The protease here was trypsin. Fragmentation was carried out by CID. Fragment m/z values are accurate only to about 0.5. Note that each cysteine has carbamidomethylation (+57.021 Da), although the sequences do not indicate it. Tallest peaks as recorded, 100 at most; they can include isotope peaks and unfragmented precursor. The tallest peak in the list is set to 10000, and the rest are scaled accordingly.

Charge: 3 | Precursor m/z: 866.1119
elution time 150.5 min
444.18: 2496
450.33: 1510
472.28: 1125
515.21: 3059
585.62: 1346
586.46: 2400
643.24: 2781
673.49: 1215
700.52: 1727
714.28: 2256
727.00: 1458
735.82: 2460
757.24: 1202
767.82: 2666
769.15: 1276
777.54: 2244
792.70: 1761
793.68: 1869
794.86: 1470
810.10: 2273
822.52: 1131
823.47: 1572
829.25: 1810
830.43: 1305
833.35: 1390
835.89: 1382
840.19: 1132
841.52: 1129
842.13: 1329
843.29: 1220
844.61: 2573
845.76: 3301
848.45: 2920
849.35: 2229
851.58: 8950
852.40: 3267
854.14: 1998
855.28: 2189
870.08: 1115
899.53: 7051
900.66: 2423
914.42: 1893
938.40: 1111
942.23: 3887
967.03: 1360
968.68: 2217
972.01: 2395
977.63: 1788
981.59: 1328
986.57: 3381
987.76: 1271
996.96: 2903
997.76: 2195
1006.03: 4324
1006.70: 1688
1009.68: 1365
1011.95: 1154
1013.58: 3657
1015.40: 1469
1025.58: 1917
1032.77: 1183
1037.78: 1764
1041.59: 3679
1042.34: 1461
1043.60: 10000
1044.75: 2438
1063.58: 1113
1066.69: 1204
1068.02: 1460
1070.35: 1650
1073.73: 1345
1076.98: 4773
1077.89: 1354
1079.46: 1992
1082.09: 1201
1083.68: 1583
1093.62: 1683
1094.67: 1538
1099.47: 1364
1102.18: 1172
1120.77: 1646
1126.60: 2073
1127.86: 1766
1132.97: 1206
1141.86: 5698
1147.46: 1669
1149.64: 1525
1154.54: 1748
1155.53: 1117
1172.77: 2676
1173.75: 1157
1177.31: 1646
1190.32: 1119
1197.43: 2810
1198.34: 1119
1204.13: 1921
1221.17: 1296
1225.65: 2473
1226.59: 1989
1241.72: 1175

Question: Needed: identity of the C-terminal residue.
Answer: K, that is, lysine.

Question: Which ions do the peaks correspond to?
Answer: b4 444.18, b5 515.21, b6 586.46, b7 or y13^2 643.24, y7 673.49, y14^2 700.52, b8 714.28, b16^2 777.54, y16^2 792.70, y17^2 842.13, y9 899.53, y9+i 900.66, b10 914.42, y19^2 942.23, y20^2 977.63, y10 986.57, y10+i 987.76, y21^2 1006.03, b11 1013.58, y22^2 1041.59, y11 1043.60, y11+i 1044.75, y23^2 1076.98, b22^2 1083.68, b12 1126.60, y24^2 1141.86, y12 1172.77, y12+i 1173.75, b25^2 1190.32, b26^2 1225.65, y26^2 1241.72

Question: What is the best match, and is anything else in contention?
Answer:
- (+43.01)-ASLEAAGAEAVLANLEGSPEEIAAAAK - 0.85

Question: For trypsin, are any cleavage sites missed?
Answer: No site was missed.

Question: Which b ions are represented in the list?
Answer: b4, b5, b6, b8, b10, b11, b12, b16, b22, b25 and b26.

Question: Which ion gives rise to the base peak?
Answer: m/z: 1043.60 | Ion: y11 | Description: the last 11 residues (GSPEEIAAAAK), charge 1+